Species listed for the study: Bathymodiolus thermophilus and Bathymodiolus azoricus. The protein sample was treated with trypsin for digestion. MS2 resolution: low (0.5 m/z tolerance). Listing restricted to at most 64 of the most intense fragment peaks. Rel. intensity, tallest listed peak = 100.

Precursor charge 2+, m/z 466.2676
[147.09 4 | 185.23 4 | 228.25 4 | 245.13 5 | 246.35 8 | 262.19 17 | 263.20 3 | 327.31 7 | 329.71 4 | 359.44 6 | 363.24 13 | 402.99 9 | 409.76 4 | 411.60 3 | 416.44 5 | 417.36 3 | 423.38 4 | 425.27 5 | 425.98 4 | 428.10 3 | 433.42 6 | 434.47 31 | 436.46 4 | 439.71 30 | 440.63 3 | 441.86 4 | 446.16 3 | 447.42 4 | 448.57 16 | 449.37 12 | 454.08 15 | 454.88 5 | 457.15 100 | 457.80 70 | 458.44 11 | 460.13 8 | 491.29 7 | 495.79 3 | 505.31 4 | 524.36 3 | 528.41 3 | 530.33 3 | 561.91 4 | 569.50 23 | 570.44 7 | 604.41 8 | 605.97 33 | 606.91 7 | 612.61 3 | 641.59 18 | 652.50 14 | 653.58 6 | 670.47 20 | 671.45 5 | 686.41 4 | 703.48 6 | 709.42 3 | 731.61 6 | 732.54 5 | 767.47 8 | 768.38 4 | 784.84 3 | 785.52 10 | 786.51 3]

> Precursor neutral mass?
A neutral mass of 930.521 Da follows from (m/z − 1.00728) × 2.

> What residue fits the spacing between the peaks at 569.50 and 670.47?
The observed gap, 100.97, agrees with the residue mass of threonine (T), 101.05.

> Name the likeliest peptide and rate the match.
M[+15.9949]NTPILVK
How sure: confident

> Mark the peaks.
457.15 precursor-18^2 | 569.50 y5 | 670.47 y6 | 262.19 b2 | 652.50 y6-18 | 363.24 b3 | 785.52 b7 | 246.35 y2 | 570.44 y5+i | 359.44 y3 | 671.45 y6+i | 245.13 b2-17 | 686.41 b6 | 228.25 y2-18 | 786.51 b7+i

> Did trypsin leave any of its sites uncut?
No missed cleavages.

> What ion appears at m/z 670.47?
Assignment for m/z 670.47: y6, i.e. the last 6 residues (TPILVK), charge 1+.